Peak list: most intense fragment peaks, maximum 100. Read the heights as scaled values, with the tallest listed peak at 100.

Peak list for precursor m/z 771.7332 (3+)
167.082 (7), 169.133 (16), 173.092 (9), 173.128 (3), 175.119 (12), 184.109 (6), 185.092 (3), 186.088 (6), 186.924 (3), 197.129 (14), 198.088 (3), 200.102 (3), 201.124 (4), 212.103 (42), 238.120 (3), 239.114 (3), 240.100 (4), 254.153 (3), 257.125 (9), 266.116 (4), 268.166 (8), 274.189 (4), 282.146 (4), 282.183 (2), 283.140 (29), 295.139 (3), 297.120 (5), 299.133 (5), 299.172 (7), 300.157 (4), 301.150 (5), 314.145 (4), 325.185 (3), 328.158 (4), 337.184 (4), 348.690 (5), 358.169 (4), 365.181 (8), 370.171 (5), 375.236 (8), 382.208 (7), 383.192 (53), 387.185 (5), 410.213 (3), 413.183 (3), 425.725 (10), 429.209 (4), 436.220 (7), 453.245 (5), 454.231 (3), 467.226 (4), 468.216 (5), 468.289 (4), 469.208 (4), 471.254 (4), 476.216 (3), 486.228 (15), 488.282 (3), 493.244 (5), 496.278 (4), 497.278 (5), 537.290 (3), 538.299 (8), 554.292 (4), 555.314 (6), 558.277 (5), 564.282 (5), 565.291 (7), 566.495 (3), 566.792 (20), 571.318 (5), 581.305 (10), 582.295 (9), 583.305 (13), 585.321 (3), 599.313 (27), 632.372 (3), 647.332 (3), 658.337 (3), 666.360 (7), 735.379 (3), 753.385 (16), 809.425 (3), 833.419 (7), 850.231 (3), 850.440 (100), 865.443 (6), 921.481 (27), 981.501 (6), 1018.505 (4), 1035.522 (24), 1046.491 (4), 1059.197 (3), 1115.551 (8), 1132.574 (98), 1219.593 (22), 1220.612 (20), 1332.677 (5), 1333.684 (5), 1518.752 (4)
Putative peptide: TAQQGIPVADLSPNAPSQYTVR (confidence 0.99)
Modified residues: none
Precursor error: +0.7 ppm
Bonds covered: 19 of 21
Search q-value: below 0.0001
Taxon: Cupriavidus metallidurans
Residues the ladder does not order: T1-A2, A9-D10
Matched peaks: y7 (850.440) | y10 (1132.574) | int PVAD (383.192) | int PN (212.103) | b3-H2O (283.140) | b6 (599.313) | y8 (921.481) | y9 (1035.522) | y11 (1219.593) | y10++ (566.792) | int PV-CO (169.133) | y6 (753.385) | b5 (486.228) | int PV (197.129) | int PVADLS (583.305) | y1 (175.119) | b6-H2O (581.305) | y7++ (425.725) | int QQ (257.125) | b6-NH3 (582.295) | b2 (173.092) | int GIP (268.166) | y10-NH3 (1115.551) | y3 (375.236) | y4 (538.299) | y7-NH3 (833.419) | y5 (666.360) | int SP-H2O (167.082) | int QGI (299.172) | int PN-CO (184.109) | int QG (186.088) | b10 (981.501) | b5-H2O (468.216) | int ADLS (387.185) | b3 (301.150) | a6 (571.318) | y12 13C (1333.684) | int SPN (299.133) | y12 (1332.677) | y10-NH3++ (558.277) | int SPNA (370.171) | int LS (201.124) | int QQG (314.145) | int ADL (300.157) | b4 (429.209) | y2 (274.189) | int PVADL (496.278) | b5-NH3 (469.208) | int PNAPS (467.226) | y14 (1518.752) | y9-NH3 (1018.505) | y15++ (809.425) | int AQ (200.102) | int PSQY (476.216) | y6-H2O (735.379) | y12-NH3++ (658.337) | int SP (185.092) | int LS-CO (173.128)

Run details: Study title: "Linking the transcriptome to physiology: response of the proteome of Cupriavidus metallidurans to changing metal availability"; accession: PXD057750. Organism: Cupriavidus metallidurans CH34. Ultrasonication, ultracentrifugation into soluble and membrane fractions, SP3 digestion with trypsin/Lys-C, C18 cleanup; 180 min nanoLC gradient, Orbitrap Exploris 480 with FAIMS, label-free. Recorded for this sample: medium: Tris-buffered mineral salt medium with sodium gluconate. Enzyme used for proteolysis: trypsin. Peptides were fragmented with HCD and the spectra were recorded on Orbitrap Exploris 480.